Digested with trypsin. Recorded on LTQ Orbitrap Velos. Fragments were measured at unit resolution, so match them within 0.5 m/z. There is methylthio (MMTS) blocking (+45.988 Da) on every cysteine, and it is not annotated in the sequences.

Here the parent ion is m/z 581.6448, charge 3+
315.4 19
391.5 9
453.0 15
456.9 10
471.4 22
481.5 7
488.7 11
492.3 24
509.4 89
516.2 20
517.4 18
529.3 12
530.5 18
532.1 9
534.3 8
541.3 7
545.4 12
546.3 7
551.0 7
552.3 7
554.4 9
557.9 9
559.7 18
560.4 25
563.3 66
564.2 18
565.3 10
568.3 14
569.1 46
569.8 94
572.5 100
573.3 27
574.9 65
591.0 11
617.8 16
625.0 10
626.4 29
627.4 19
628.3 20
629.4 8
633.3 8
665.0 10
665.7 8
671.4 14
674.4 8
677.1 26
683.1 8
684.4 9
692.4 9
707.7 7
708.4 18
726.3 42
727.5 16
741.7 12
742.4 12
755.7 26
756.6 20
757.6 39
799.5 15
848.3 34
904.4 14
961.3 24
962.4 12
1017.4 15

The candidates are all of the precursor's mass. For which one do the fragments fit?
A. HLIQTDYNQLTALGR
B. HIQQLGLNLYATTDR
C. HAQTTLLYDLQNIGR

Candidate B.

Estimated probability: 0.99
Interpreted peaks: 453.0: b8++, 492.3: y4+, 509.4: b9++, 563.3: y5+, 564.2: y5+ iso1, 591.0: b10++, 626.4: b11++, 677.1: b12++, 683.1: y12++, 726.3: y6+, 904.4: b8+, 1017.4: b9+